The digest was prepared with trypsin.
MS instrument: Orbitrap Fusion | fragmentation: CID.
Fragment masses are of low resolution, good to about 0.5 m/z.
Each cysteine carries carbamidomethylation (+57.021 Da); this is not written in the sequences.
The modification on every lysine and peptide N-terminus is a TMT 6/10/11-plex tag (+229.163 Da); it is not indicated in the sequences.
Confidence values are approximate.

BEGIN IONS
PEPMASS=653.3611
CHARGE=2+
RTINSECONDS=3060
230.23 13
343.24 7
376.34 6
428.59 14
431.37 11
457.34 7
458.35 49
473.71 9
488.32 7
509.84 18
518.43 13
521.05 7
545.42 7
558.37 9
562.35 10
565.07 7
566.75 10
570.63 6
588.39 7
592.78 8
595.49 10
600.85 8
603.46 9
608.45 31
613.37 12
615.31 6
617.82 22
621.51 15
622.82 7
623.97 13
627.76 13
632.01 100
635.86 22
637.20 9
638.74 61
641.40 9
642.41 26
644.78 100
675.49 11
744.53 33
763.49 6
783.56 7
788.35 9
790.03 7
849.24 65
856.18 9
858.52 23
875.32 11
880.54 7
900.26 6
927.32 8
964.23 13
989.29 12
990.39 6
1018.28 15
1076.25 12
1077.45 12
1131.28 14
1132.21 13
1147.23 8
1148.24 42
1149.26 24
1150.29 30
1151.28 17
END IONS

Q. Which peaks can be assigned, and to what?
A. 562.35 is y4, 675.49 is y5 +L, 788.35 is y6 +L, 875.32 is y7 +S, 989.29 is y8 +N, 518.43 is b3 +SNS, 744.53 is b5 +LL, 858.52 is b6 +N, 1018.28 is b7 +C, 613.37 is b4-H2O, 990.39 is y8 isotope

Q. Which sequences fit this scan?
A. SNSLLNCIR
Probability correct: 99%